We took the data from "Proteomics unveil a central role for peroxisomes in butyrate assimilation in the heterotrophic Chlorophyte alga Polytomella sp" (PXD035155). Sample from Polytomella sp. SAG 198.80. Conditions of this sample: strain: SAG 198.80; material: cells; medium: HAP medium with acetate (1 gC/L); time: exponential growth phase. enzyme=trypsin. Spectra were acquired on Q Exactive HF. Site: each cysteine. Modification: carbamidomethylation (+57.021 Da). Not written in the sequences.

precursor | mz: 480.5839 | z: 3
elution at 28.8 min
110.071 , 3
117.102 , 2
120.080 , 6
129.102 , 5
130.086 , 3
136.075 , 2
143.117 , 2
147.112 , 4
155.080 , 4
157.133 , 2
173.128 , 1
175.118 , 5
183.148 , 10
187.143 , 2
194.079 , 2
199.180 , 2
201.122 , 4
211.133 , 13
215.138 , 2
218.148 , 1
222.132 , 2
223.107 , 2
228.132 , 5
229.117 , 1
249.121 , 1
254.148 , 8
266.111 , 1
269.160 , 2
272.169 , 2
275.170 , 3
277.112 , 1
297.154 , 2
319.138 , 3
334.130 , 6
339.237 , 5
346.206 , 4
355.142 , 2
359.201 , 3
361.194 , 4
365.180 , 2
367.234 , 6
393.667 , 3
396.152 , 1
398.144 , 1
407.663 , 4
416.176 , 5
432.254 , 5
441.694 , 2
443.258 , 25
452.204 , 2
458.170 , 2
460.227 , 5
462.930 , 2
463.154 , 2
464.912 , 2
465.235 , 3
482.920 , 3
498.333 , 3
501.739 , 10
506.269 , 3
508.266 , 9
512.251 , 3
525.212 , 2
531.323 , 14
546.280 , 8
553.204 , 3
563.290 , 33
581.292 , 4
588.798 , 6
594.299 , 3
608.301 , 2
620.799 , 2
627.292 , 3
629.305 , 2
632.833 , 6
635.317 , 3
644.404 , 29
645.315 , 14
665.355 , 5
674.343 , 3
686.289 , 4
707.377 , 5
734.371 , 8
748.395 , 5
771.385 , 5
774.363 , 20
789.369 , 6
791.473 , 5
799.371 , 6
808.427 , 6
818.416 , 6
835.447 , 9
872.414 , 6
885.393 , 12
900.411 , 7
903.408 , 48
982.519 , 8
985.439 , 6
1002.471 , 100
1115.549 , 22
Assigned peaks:
- 175.118: y_1
- 361.194: y_2
- 508.266: y_3
- 645.315: y_4
- 774.363: y_5
- 903.408: y_6
- 452.204: y_6++
- 1002.471: y_7
- 501.739: y_7++
- 1115.549: y_8
- 228.132: b_2
- 885.393: y_6-H2O
- 985.439: y_7-NH3
- 110.071: immonium H
- 120.080: immonium F
ID: VQPIVEEHFWR
Estimated confidence: 0.99
Modifications: none | Explained intensity: 40% | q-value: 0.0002 | Neutral mass: 1438.730 Da | Order taken from the database: V1-Q2